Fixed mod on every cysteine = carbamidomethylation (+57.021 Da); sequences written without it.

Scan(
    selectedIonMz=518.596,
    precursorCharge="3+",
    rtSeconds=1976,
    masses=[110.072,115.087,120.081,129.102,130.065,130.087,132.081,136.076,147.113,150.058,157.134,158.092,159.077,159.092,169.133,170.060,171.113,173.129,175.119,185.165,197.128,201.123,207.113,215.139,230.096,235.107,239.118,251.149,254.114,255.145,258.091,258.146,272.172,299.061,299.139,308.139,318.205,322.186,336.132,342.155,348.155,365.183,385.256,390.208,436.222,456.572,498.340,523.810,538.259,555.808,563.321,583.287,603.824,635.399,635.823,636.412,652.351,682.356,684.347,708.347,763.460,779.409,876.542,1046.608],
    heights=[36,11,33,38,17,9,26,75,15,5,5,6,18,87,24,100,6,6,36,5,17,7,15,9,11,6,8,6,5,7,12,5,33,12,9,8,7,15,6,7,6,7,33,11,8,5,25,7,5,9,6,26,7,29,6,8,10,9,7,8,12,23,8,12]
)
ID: WPCSM[Oxidation]LQHILPR 99%
Molecular formula: C69H108N20O17S2
Calculated monoisotopic mass: 1552.7643 Da
Intensity explained: 36%
Bond coverage: 10 of 11
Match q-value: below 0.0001
Measured neutral mass: 1552.766 Da
Fragment ions: 110.072 is imm H; 158.092 is y1-NH3; 159.092 is imm W; 175.119 is y1; 255.145 is y2-NH3; 272.172 is y2; 318.205 is y5 2+; 385.256 is y3; 456.572 is y11 3+; 498.340 is y4; 523.810 is y9-CH4SO 2+; 555.808 is y9 2+; 603.824 is y10-CH4SO 2+; 635.399 is y5; 635.823 is y10 2+; 652.351 is y11-CH4SO 2+; 684.347 is y11 2+; 763.460 is y6; 876.542 is y7; 1046.608 is y9-CH4SO

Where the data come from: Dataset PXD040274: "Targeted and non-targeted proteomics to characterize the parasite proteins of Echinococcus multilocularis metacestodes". The sample was sourced from Echinococcus multilocularis. Recorded for this sample: material: metacestode vesicle tissue; method: nanoLC C18, Q Exactive, data-dependent label-free. Peptides were produced with trypsin as the protease. Fragmented using HCD.